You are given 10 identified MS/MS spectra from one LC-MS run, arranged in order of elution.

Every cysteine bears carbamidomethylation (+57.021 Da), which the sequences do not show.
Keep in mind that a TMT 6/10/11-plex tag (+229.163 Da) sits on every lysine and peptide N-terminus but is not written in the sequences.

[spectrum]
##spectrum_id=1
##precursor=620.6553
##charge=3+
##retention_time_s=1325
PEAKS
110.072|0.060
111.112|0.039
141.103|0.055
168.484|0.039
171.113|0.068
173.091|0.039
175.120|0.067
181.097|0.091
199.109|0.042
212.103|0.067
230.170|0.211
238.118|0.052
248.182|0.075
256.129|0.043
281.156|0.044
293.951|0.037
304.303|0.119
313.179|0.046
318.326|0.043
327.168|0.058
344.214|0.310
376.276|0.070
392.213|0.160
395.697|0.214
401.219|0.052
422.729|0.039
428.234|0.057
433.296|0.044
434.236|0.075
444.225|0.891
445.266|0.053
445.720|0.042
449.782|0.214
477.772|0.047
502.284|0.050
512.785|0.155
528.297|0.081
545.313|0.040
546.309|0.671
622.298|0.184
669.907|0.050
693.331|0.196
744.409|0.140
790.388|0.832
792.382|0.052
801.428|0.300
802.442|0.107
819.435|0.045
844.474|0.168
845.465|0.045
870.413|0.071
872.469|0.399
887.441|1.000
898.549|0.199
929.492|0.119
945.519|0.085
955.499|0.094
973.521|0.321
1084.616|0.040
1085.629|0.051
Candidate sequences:
* NTTPTGATPPAGMASTR, probability 99%
Fragment annotation:
y_9: 887.44
y_9^2+: 444.23
y_8: 790.39
b_3: 546.31
b_7: 872.47
b_8: 973.52
b_1: 344.21
b_6: 801.43
y_8^2+: 395.70
intact tag: 230.17
y_7: 693.33
y_6: 622.30
a_7: 844.47
b_5: 744.41
b_8-H2O: 955.50
TP-H2O internal: 181.10
a_8: 945.52
b_3-H2O: 528.30
y_4: 434.24
y_9-NH3: 870.41
TP-CO internal: 171.11
y_1: 175.12
PTGA internal: 327.17
b_2-NH3: 428.23
b_2: 445.27
PTG-H2O internal: 238.12
PTG internal: 256.13
TP internal: 199.11
AT internal: 173.09

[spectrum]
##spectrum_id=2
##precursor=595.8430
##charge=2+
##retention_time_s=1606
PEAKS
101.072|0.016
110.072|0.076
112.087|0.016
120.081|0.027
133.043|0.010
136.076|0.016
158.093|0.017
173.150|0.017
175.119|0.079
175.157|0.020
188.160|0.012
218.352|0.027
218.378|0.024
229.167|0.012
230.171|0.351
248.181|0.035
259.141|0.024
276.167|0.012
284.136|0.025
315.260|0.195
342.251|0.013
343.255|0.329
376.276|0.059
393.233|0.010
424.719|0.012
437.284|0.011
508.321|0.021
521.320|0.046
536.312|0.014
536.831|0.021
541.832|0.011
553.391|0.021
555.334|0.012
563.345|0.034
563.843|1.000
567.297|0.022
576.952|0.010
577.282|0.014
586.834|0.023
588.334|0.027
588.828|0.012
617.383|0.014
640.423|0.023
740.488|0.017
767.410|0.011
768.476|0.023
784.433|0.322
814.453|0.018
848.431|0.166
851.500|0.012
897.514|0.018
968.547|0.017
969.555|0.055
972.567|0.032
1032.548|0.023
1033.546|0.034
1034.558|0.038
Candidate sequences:
* IPLSQM[+15.9949]TR, probability 99%
Fragment annotation:
prec-CH4SO^2+: 563.84
intact tag: 230.17
b_1: 343.26
y_7-CH4SO: 784.43
a_1: 315.26
y_7: 848.43
y_1: 175.12
y_2-NH3: 259.14
b_4: 640.42
b_5: 768.48
prec-H2O^2+: 586.83
b_3: 553.39
b_6-H2O: 897.51
a_5: 740.49
y_1-NH3: 158.09
imm. R-NH3: 112.09
imm. Q: 101.07
y_2: 276.17
y_7^2+: 424.72

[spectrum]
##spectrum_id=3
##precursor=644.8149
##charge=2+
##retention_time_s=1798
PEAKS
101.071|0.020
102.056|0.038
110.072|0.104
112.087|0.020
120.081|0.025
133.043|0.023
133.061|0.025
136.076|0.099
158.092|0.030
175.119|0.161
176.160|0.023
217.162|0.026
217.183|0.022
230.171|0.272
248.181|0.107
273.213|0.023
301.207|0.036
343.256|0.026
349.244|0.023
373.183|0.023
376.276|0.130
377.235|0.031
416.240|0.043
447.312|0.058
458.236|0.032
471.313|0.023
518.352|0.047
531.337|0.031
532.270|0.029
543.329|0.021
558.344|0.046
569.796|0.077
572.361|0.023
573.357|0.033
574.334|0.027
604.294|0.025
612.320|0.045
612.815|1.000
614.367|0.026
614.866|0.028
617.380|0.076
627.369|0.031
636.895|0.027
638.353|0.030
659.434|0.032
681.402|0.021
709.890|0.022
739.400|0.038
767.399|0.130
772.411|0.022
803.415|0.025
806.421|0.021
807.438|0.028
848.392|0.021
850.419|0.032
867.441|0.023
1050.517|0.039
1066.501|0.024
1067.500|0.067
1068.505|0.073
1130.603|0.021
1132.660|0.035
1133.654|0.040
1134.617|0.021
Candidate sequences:
* FFNEM[+15.9949]AER, probability 90%
Fragment annotation:
prec-CH4SO^2+: 612.82
intact tag: 230.17
y_1: 175.12
b_4: 767.40
imm. E: 102.06
a_4: 739.40
y_4-CH4SO: 458.24
b_1: 377.24
b_3: 638.35
y_1-NH3: 158.09
imm. F: 120.08
a_1: 349.24
y_7-CH4SO: 848.39
imm. R-NH3: 112.09

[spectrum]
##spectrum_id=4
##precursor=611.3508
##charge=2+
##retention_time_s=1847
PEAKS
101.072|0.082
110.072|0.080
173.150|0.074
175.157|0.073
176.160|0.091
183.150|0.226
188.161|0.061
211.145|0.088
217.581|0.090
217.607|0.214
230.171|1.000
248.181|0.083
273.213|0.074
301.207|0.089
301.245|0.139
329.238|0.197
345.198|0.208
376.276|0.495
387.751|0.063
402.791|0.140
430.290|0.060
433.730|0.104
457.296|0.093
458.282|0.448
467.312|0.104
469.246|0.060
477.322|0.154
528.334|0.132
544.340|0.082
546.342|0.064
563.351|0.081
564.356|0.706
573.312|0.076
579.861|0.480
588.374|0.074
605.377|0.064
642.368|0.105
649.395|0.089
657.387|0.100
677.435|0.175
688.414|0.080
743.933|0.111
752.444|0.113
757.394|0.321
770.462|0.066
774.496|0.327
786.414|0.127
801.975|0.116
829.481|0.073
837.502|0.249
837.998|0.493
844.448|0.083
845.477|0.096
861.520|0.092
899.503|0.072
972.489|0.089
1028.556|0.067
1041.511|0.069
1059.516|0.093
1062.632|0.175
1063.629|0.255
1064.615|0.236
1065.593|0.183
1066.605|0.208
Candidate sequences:
* DLDAMAK, probability 85%
Fragment annotation:
intact tag: 230.17
y_1: 376.28
b_2: 458.28
b_1: 345.20
y_4: 649.40
b_3: 573.31
a_2: 430.29
Looks chimeric with: DIPSDSQSPISTK, 3+, precursor 611.67. Ions: y_2 477.32, y_3 564.36, b_4 642.37, b_5 757.39, y_5 774.50, b_7 972.49, b_8 1059.52

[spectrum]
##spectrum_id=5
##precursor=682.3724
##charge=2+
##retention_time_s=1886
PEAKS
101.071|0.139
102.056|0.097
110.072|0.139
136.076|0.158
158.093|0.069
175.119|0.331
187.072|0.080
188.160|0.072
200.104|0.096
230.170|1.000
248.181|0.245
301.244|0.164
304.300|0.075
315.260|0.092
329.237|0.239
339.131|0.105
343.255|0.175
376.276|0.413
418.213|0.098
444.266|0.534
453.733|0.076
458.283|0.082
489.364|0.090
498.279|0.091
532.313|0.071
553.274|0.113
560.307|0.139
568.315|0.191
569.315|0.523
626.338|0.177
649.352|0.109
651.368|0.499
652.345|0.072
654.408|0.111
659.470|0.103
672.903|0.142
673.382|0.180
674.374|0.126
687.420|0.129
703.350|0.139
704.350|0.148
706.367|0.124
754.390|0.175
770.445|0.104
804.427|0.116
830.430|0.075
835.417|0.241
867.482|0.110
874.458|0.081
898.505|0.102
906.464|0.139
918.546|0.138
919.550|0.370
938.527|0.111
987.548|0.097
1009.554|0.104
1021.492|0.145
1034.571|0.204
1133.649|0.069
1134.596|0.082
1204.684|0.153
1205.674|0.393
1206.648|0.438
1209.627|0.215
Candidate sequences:
* LGCPLQQYR, probability 90%
Fragment annotation:
intact tag: 230.17
y_1: 175.12
b_1: 343.26
imm. Y: 136.08
y_8: 1021.49
b_3: 560.31
imm. Q: 101.07
b_5: 770.45
b_6: 898.51
a_1: 315.26
a_3: 532.31
y_1-NH3: 158.09
Looks chimeric with: FGSQGEAQAAIQGLHGSR, 3+, precursor 681.69. Ions: y_5 569.32, y_6 626.34, b_4 649.35, b_6 835.42, y_8 867.48, y_10 1009.55

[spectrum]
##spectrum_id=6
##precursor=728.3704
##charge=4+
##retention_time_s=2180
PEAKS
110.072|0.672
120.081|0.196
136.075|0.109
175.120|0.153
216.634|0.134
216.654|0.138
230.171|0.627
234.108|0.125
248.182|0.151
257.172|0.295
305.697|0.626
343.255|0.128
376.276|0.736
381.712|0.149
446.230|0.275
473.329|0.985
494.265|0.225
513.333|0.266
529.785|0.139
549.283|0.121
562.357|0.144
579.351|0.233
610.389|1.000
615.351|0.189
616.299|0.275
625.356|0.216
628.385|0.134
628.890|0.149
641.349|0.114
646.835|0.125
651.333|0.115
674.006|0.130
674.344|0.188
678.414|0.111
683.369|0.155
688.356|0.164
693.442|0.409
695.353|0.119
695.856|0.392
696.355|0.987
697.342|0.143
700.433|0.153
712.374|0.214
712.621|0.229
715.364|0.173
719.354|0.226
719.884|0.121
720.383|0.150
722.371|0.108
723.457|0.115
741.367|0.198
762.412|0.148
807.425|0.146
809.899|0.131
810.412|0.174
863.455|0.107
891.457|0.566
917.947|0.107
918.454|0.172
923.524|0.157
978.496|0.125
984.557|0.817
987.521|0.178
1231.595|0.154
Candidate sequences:
* FFTHEPQDIHHFSPM[+15.9949]GFPHK, probability 99%
Fragment annotation:
y_3: 610.39
y_1: 376.28
imm. H: 110.07
intact tag: 230.17
y_3^2+: 305.70
b_5: 891.46
y_2^2+: 257.17
b_8^2+: 616.30
b_5^2+: 446.23
y_2: 513.33
prec-CH4SO^4+ iso1: 712.62
b_3: 625.36
prec-CH4SO^4+: 712.37
b_10^2+: 741.37
imm. F: 120.08
y_15^3+ iso1: 674.34
y_10^2+: 715.36
b_13-H2O^2+ iso1: 918.45
y_10-CH4SO^2+: 683.37
b_8: 1231.60
b_4^2+: 381.71
b_4: 762.41
y_7^2+: 529.79
b_11^2+: 809.90
y_15^3+: 674.01
y_9^2+: 646.84
b_13-H2O^2+: 917.95
a_5: 863.46

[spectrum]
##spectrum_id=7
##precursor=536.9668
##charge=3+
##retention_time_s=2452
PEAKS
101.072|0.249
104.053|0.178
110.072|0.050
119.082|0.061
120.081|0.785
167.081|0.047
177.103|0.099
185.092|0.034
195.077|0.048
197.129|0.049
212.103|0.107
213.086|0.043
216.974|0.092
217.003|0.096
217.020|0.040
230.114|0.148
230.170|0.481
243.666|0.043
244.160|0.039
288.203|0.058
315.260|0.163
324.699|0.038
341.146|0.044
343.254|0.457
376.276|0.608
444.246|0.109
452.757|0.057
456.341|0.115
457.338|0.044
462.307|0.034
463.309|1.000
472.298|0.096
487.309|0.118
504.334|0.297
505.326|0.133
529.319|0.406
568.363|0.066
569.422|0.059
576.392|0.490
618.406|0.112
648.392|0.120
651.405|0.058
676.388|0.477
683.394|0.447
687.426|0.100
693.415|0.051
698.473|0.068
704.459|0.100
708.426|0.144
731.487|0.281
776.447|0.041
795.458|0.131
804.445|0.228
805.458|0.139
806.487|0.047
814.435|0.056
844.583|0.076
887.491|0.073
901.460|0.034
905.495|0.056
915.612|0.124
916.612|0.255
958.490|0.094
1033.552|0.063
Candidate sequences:
* LPQDMSGFQK, probability 99%
Fragment annotation:
imm. F: 120.08
y_1: 376.28
intact tag: 230.17
b_1: 343.25
b_4: 683.39
y_2: 504.33
imm. Q: 101.07
imm. M: 104.05
a_1: 315.26
y_4: 708.43
y_5: 795.46
y_2-NH3: 487.31
b_7: 958.49
b_3: 568.36
y_3: 651.41
b_5: 814.44
PQD internal: 341.15
y_2-NH3^2+: 244.16
b_6: 901.46
Looks chimeric with: LEGFQTQISK, 3+, precursor 536.98. Ions: y_2 463.31, b_2 472.30, b_3 529.32, y_3 576.39, b_4 676.39, b_5 804.45, b_6 905.50, b_7 1033.55

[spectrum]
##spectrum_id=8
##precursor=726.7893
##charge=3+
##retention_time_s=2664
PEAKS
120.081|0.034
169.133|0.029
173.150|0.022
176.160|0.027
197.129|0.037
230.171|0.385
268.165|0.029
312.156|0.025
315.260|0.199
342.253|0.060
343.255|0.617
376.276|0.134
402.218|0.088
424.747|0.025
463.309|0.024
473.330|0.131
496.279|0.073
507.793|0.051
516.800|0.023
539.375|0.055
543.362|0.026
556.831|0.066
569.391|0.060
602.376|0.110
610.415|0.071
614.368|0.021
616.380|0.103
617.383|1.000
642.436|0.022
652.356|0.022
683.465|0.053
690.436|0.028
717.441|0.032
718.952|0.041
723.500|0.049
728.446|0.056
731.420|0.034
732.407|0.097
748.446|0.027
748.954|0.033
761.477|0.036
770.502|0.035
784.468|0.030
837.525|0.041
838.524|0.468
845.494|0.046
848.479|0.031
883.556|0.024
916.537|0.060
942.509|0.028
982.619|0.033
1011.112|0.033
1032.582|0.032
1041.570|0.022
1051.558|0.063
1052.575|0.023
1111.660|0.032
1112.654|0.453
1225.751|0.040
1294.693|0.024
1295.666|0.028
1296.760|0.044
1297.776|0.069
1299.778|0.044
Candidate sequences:
* EENLLNVPKPLPK, probability 90%
Fragment annotation:
intact tag: 230.17
y_1: 376.28
y_2: 473.33
y_7-NH3^2+: 610.42
y_6^2+: 569.39
y_4: 683.47
b_9^2+ iso1: 748.95
b_6: 942.51
b_9^2+: 748.45
b_7: 1041.57

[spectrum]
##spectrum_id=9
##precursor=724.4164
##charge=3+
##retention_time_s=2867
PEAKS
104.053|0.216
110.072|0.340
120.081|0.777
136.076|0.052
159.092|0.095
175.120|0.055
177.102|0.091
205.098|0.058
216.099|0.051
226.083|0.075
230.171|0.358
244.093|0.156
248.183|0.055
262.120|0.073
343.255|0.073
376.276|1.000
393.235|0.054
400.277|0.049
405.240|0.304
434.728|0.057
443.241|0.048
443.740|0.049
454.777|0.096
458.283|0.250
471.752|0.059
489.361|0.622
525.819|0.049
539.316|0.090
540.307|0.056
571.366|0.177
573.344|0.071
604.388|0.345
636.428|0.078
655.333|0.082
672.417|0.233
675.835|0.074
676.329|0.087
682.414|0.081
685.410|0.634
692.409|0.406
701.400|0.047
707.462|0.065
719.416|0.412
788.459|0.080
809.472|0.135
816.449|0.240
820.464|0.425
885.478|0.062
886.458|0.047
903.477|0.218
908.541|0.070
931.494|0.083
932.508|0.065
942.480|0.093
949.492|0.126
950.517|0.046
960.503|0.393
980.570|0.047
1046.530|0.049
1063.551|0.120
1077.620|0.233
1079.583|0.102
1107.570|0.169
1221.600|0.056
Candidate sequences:
* TEIVHVWPGTDAFLK, probability 99%
Fragment annotation:
y_1: 376.28
imm. F: 120.08
y_2: 489.36
intact tag: 230.17
imm. H: 110.07
b_5^2+: 405.24
b_4: 672.42
y_8: 1077.62
b_5: 809.47
b_6^2+: 454.78
imm. W: 159.09
y_8^2+: 539.32
y_3: 636.43
b_3: 573.34
b_6: 908.54
y_4: 707.46
y_7: 980.57

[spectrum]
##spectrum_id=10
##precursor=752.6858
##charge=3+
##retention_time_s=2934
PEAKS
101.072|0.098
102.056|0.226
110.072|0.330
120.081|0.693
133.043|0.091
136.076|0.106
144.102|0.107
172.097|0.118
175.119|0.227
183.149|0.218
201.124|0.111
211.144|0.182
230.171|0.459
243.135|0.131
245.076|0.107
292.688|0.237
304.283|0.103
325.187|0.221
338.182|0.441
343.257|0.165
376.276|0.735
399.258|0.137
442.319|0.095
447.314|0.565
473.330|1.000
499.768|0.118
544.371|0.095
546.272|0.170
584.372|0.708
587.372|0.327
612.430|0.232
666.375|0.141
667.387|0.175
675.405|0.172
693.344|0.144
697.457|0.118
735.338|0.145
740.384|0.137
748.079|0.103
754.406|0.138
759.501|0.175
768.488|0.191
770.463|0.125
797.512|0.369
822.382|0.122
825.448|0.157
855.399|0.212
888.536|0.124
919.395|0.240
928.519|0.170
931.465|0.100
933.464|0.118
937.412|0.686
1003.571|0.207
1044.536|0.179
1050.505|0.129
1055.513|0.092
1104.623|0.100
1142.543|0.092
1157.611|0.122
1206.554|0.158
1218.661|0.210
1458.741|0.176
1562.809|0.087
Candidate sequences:
* GDGSFEDISSITM[+15.9949]FADYR, probability 90%
Fragment annotation:
imm. F: 120.08
b_7: 937.41
intact tag: 230.17
y_2: 338.18
y_7: 919.40
y_1: 175.12
imm. E: 102.06
y_7-CH4SO: 855.40
b_4: 546.27
y_10: 1206.55
b_5: 693.34
b_8: 1050.51
b_6: 822.38
imm. Y: 136.08
y_10-CH4SO: 1142.54
y_9-CH4SO: 1055.51

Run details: Material from Rattus norvegicus was analysed. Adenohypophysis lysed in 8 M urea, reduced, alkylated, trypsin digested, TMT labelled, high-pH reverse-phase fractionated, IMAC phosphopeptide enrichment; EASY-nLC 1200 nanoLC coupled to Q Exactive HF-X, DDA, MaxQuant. Experimental condition: material: adenohypophysis; multiplexed conditions: negative control and GnRH (gonadorelin) treated. Enzyme used for proteolysis: trypsin. Which fragmentation method? HCD.